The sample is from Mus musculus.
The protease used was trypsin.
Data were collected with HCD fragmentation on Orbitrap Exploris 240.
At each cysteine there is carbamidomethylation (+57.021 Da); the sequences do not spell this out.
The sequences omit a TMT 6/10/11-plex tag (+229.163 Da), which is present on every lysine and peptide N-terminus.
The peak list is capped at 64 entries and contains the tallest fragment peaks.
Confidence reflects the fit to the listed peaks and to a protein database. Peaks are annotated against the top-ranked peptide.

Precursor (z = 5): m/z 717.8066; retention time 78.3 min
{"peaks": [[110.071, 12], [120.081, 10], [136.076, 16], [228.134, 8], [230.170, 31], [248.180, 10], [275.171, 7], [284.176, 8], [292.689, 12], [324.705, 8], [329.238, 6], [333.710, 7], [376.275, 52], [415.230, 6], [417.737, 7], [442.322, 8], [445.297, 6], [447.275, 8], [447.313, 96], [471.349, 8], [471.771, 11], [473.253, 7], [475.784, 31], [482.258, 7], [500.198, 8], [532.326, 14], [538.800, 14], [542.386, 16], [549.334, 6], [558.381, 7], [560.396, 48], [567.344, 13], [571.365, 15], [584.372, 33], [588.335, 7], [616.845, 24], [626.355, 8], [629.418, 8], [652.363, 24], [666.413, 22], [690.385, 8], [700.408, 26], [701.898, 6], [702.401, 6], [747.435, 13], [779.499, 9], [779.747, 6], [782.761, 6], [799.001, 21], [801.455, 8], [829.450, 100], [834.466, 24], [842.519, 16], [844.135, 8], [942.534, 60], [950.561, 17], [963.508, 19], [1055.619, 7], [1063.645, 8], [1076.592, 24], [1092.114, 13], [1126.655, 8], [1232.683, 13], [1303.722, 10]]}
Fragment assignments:
ion	m/z
y(1)	376.275
y(2)	447.313
y(3)	584.372
y(3)(2+)	292.689
y(4)	747.435
y(5)	834.466
y(5)(2+)	417.737
y(6)	963.508
y(6)(2+)	482.258
y(7)	1076.592
y(7)(2+)	538.800
y(8)(2+)	588.335
y(9)	1232.683
y(9)(2+)	616.845
y(10)	1303.722
y(10)(2+)	652.363
y(11)(2+)	701.898
y(18)(3+)	782.761
y(20)(3+)	844.135
b(1)	329.238
b(2)	442.322
b(3)	571.365
b(4)	700.408
b(5)	829.450
b(6)	942.534
b(7)	1055.619
b(8)	1126.655
b(10)(2+)	799.001
b(11)(2+)	842.519
b(16)(2+)	1092.114
y(3)-NH3	567.344
y(3)-NH3(2+)	284.176
y(6)-H2O(2+)	473.253
a(5)	801.455
internal VAG	228.134
internal KS	445.297
internal LK	471.349
internal PSAED	500.198
internal ALK	542.386
internal LKS	558.381
internal ALKS	629.418
Imm-H	110.071
Imm-Y	136.076
cleaved tag	230.170
y(11)(2+) isotope	702.401
Proposed sequence: VLEEELLALKSPSAEDVAGVLESYHAK
Estimated probability: 99%
Modified residues: only the fixed ones; Calculated mass: 3583.9958 Da; Precursor mass error: +0.2 ppm; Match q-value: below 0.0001; Protein: 3-hydroxyisobutyryl-CoA hydrolase, mitochondrial (Hibch, Q8QZS1); Organism: Mus musculus; Measured neutral mass: 3583.997 Da